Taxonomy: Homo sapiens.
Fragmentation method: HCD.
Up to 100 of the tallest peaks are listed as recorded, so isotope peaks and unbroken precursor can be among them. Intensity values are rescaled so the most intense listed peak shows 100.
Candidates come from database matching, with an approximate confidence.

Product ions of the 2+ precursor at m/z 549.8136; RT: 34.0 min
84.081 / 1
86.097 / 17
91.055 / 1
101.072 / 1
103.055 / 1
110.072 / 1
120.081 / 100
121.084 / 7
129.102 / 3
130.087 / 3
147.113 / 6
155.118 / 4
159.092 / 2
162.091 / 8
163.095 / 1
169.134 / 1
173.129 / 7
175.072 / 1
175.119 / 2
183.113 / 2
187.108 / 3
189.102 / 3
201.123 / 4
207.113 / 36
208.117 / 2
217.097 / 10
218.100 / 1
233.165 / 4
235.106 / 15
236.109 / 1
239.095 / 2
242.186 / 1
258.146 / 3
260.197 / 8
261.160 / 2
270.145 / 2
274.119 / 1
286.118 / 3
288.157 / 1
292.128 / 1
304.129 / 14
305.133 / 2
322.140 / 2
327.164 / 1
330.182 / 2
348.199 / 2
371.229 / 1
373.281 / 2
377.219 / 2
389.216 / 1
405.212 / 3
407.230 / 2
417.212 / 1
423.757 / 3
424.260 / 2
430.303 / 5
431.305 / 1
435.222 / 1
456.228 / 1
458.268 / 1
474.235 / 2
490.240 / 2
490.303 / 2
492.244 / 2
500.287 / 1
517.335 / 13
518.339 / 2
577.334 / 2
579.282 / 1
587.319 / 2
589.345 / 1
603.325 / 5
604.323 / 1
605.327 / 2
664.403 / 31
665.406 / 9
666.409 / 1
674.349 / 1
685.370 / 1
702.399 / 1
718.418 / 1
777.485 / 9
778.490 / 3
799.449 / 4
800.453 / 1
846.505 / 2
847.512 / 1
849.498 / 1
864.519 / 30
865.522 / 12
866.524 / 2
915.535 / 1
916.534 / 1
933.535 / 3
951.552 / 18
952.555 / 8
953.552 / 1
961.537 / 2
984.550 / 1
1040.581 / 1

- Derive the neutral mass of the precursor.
  1097.613 Da; that is (m/z − 1.00728) times 2.

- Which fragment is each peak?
  * 147.113 = y1 +K
* 260.197 = y2 +L
* 373.281 = y3 +I
* 430.303 = y4 +G
* 517.335 = y5 +S
* 664.403 = y6 +F
* 777.485 = y7 +L
* 864.519 = y8 +S
* 951.552 = y9 +S
* 235.106 = b2 +FS
* 322.140 = b3 +S
* 435.222 = b4 +L
* 129.102 = y1-H2O
* 130.087 = y1-NH3
* 242.186 = y2-H2O
* 846.505 = y8-H2O
* 423.757 = y8-H2O++
* 933.535 = y9-H2O
* 217.097 = b2-H2O
* 304.129 = b3-H2O
* 417.212 = b4-H2O
* 207.113 = a2
* 407.230 = a4
* 173.129 = int SL-CO
* 175.072 = int SS
* 183.113 = int SL-H2O
* 201.123 = int SL
* 233.165 = int LF-CO
* 258.146 = int SGI
* 261.160 = int LF
* 270.145 = int SSL-H2O
* 274.119 = int FSG-H2O
* 288.157 = int SSL
* 292.128 = int FSG
* 371.229 = int SGIL
* 405.212 = int LFSG
* 84.081 = imm. K-NH3
* 86.097 = imm. L/I
* 120.081 = imm. F
* 121.084 = imm. F isotope
* 208.117 = a2 isotope
* 218.100 = b2-H2O isotope
* 236.109 = b2 isotope
* 305.133 = b3-H2O isotope
* 424.260 = y8-H2O++ isotope
* 431.305 = y4 isotope
* 518.339 = y5 isotope
* 665.406 = y6 isotope
* 666.409 = y6 2nd isotope
* 778.490 = y7 isotope
* 847.512 = y8-H2O isotope
* 865.522 = y8 isotope
* 866.524 = y8 2nd isotope
* 952.555 = y9 isotope
* 953.552 = y9 2nd isotope

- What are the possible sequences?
  FSSLFSGILK - 99%

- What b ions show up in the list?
  b2, b3 and b4.

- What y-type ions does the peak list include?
  y1, y2, y3, y4, y5, y6, y7, y8 and y9.

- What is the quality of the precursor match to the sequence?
  Error +0.5 ppm vs. calculated m/z 549.8133.